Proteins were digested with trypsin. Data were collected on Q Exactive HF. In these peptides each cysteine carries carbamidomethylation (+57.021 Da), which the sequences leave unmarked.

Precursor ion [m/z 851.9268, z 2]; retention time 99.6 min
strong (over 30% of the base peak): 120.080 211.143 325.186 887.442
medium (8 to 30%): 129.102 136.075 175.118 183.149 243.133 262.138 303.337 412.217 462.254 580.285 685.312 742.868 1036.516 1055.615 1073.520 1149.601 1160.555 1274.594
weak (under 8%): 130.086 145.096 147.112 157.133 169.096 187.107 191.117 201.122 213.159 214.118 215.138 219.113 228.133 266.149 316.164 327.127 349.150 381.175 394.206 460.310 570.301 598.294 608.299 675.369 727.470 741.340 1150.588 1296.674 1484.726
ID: FAPLNSWPDNVSLDK
Certainty: very high
Molecular formula: C78H115N19O24
Precursor mass error: +1.7 ppm
Matched intensity: 65%
Backbone bonds with an ion: 10 of 14
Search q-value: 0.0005
Stretches of unproven order: F1-A2, P8-D9, N10-V11, S12-L13
Matched peaks: 120.080 (F immonium), 129.102 (y1-H2O), 130.086 (y1-NH3), 147.112 (y1), 169.096 (internal-AP), 183.149 (internal-PL-CO), 187.107 (internal-VS), 191.117 (a2), 201.122 (internal-SL), 211.143 (internal-PL), 214.118 (internal-NV), 219.113 (b2), 228.133 (internal-LN), 262.138 (y2), 316.164 (b3), 325.186 (internal-PLN), 327.127 (internal-PDN), 412.217 (internal-PLNS), 462.254 (y4), 598.294 (internal-PLNSW), 675.369 (y6), 742.868 (y13 2+), 887.442 (y8), 1073.520 (y9), 1160.555 (y10), 1274.594 (y11), 1484.726 (y13)